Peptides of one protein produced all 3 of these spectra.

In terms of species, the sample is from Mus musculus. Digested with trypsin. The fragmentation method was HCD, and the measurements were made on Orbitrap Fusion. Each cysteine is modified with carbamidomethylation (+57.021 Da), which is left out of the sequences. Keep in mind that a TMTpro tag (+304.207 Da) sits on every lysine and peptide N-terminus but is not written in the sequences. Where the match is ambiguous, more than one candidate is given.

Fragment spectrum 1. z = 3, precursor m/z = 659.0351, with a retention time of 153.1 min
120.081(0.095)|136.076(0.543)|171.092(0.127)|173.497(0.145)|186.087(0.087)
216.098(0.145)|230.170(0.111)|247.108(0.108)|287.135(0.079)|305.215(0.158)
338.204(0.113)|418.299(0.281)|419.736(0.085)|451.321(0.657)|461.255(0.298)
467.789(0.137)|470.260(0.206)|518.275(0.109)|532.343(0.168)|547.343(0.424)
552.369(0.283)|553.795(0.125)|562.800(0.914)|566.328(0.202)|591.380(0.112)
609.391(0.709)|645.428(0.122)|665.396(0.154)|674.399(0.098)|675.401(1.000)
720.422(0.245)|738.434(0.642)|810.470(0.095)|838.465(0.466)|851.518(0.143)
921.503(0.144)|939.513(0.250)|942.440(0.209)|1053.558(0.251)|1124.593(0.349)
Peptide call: LEQYTNAIEGTK
Reliability: 99%
Peaks accounted for:
136.08 immonium Y
186.09 internal NA
216.10 internal TN
287.14 internal TNA
305.22 cleaved tag
418.30 b1
451.32 y1
547.34 b2
552.37 y2
591.38 y3-H2O
609.39 y3
675.40 b3
720.42 y4-H2O
738.43 y4
810.47 a4
838.47 b4
851.52 y5
921.50 b5-H2O
939.51 b5
1053.56 b6
1124.59 b7

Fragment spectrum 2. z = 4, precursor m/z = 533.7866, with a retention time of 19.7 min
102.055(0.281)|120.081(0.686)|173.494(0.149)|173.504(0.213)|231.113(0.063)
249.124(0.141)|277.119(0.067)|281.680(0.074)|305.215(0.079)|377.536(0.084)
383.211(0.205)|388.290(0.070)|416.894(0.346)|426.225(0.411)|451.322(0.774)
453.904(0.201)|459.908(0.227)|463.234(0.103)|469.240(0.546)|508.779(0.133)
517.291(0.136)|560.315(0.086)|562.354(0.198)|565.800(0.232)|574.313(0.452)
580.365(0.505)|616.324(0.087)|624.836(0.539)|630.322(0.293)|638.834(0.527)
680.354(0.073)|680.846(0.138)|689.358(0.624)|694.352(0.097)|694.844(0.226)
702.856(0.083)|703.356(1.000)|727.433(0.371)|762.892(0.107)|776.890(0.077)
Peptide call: RRGETENEEFEK
Reliability: 99%
Peaks accounted for:
102.06 immonium E
120.08 immonium F
249.12 internal EF-CO
277.12 internal EF
281.68 y2-H2O^2
305.22 cleaved tag
383.21 b7^3
426.23 b8^3
451.32 y1
469.24 b9^3
508.78 b6-NH3^2
517.29 b6^2
562.35 y2-H2O
565.80 b7-NH3^2
574.31 b7^2
580.37 y2
630.32 b8-NH3^2
638.83 b8^2
694.35 b9-H2O^2
694.84 b9-NH3^2
703.36 b9^2
727.43 y3
776.89 b10^2

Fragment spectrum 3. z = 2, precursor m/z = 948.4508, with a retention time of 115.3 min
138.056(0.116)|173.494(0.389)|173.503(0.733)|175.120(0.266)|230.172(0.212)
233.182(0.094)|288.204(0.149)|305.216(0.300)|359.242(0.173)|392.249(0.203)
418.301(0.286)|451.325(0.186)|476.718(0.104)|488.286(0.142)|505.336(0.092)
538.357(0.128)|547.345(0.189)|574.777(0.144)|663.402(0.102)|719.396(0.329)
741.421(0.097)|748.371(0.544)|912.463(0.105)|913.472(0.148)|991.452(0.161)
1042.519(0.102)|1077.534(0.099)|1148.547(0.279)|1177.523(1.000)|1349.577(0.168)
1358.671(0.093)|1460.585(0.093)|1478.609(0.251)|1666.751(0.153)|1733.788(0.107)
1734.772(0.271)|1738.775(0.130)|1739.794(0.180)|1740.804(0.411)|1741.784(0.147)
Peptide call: IEGDGEQDMEEIAR
Reliability: 99%
Peaks accounted for:
175.12 y1
305.22 cleaved tag
359.24 y3
418.30 b1
488.29 y4
547.35 b2
719.40 b4
748.37 y6
991.45 y8
1148.55 b8
1177.52 y10
1349.58 y12
1478.61 y13

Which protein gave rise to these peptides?
Caldesmon 1 (Cald1, E9QA15).

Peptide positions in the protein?
IEGDGEQDMEEIAR (238-251), RRGETENEEFEK (518-529), LEQYTNAIEGTK (654-665).

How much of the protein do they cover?
5% (38 of 768 residues).